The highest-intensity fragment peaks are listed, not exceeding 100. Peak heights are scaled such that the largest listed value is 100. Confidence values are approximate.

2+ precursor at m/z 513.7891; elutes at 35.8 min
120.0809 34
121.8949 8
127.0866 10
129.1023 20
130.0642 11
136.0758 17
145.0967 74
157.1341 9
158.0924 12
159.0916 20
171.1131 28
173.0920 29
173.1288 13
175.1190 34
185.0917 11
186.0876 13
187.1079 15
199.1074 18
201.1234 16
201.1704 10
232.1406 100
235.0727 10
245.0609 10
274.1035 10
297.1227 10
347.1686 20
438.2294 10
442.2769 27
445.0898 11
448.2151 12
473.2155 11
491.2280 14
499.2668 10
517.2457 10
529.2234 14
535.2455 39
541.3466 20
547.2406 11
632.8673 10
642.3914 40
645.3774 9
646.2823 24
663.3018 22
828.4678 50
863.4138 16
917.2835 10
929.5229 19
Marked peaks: 175.12 = y1 | 232.14 = y2 | 442.28 = y4 | 541.35 = y5 | 642.39 = y6 | 828.47 = y7 | 929.52 = y8 | 199.11 = b2 | 158.09 = y1-17 | 171.11 = a2 | 159.09 = immonium W
Ranking: {"PTWTVPLGR": "99%"}
Chemical formula: C48H75N13O12
Monoisotopic mass: 1025.5658 Da
Mass error: -2.1 ppm
Intensity explained: 39%
Cleavages seen: 7 of 8
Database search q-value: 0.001
Measured neutral mass: 1025.564 Da

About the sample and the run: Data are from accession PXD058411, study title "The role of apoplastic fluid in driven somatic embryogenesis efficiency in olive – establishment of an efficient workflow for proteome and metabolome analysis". The biological source of the sample is Olea europaea subsp. europaea. The protease here was trypsin. Measured on Orbitrap Exploris 240.